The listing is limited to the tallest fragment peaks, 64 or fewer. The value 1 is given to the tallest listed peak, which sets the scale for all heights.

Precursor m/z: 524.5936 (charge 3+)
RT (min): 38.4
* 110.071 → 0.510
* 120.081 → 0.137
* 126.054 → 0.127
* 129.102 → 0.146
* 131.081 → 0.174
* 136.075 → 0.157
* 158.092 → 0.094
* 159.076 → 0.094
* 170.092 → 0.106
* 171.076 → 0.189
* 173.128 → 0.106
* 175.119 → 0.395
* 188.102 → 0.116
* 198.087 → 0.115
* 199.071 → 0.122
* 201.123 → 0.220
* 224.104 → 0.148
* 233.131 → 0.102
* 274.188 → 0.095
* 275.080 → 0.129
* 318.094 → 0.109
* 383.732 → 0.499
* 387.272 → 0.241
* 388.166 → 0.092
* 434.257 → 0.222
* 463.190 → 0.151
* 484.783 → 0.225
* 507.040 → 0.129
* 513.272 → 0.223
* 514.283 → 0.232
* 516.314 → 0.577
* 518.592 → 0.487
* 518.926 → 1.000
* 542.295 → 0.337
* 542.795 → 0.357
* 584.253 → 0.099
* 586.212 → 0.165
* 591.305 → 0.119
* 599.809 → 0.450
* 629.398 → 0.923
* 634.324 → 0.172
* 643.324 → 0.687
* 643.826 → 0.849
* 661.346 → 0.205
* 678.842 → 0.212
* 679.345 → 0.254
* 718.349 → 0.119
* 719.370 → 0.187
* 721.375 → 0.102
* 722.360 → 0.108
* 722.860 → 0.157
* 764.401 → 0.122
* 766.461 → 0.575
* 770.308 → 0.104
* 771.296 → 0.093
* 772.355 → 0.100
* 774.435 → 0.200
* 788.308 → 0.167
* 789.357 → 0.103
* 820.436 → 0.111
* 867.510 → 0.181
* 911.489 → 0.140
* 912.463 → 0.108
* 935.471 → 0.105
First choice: QSASDDTTHLELVR
Confidence: confident
Close rivals: none found
Modifications: none
Elemental formula: C64H106N20O26
Calculated monoisotopic mass: 1570.7587 Da
Error: +0.2 ppm
Intensity explained: 72%
Cleavages seen: 13 of 13
Organism: Toxoplasma gondii
Observed mass: 1570.759 Da
Fragment matches: 175.119 -> y1, 274.188 -> y2, 387.272 -> y3, 516.314 -> y4, 629.398 -> y5, 766.461 -> y6, 383.732 -> y6^2+, 867.510 -> y7, 434.257 -> y7^2+, 484.783 -> y8^2+, 542.295 -> y9^2+, 599.809 -> y10^2+, 643.324 -> y11^2+, 678.842 -> y12^2+, 722.360 -> y13^2+, 158.092 -> y1-17, 634.324 -> y11-18^2+, 198.087 -> b2-18, 199.071 -> b2-17, 586.212 -> b6-18, 788.308 -> b8-18, 463.190 -> b9-18^2+, 584.253 -> b11-18^2+, 188.102 -> a2, 518.592 -> precursor-18^3+, 518.926 -> precursor-17^3+, 131.081 -> int. SA-28, 159.076 -> int. SA, 318.094 -> int. SDD, 110.071 -> imm(H), 542.795 -> y9^2+ isotope, 643.826 -> y11^2+ isotope, 679.345 -> y12^2+ isotope, 722.860 -> y13^2+ isotope

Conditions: Sampled organism(s): Toxoplasma gondii ME49. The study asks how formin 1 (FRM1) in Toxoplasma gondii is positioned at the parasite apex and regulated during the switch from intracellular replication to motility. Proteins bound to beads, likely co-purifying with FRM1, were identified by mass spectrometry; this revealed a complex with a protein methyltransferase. Conditions of this sample: strain: ME49; extract: in-gel tryptic digest. Proteins were subjected to digestion with trypsin. The data come from Orbitrap Eclipse.